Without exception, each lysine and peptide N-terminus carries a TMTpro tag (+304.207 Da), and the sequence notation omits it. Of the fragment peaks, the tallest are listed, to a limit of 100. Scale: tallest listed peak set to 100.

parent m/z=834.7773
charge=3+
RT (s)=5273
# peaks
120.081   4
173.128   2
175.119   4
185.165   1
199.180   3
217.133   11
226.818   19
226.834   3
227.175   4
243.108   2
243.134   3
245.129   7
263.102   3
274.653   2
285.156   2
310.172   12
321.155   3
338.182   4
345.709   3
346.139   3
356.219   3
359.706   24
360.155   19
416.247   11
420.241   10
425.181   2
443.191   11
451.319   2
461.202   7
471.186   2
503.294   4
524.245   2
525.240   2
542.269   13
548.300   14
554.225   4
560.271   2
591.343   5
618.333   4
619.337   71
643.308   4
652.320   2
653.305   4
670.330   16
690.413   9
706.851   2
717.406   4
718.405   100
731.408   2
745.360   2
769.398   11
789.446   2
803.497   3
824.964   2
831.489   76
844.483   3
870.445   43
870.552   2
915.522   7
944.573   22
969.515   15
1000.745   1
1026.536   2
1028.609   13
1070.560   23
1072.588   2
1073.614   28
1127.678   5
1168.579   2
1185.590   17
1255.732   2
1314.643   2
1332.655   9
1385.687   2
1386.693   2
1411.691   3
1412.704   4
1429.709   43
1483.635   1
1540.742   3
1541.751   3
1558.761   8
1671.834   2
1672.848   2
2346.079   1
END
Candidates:
- DQAVLIEPFDTVTVQGFYR (0.99)
PTMs: only the fixed ones; Molecular formula: C109[13C]7H177N25[15N]2O34; Calculated monoisotopic mass: 2501.3127 Da; Error: -1.0 ppm; Intensity explained: 79%; Backbone bonds with an ion: 17 of 18; Precursor neutral mass: 2501.310 Da
Marked peaks:
y1: 175.119
y2: 338.182
y4: 542.269
y5: 670.330
y6: 769.398
y7: 870.445
y8: 969.515
y9: 1070.560
y10: 1185.590
y11: 1332.655
y12: 1429.709
y13: 1558.761
y14: 1671.834
b1: 420.241
b2: 548.300
b3: 619.337
b4: 718.405
b5: 831.489
b6: 944.573
b7: 1073.614
y2-NH3: 321.155
y4-NH3: 525.240
y5-NH3: 653.305
y11-H2O: 1314.643
y12-H2O: 1411.691
y12-NH3²⁺: 706.851
y13-H2O: 1540.742
a3: 591.343
a4: 690.413
a5: 803.497
LI-CO internal: 199.180
PF-CO internal: 217.133
LI internal: 227.175
IE internal: 243.134
PF internal: 245.129
FD internal: 263.102
VQG internal: 285.156
LIE internal: 356.219
PFD internal: 360.155
PFDT internal: 461.202
PFDTV internal: 560.271
F immonium: 120.081
y12-H2O M+1: 1412.704
y13-H2O M+1: 1541.751
y14 M+1: 1672.848

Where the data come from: Digestion protease: trypsin. Analysis was carried out on Orbitrap Fusion Lumos.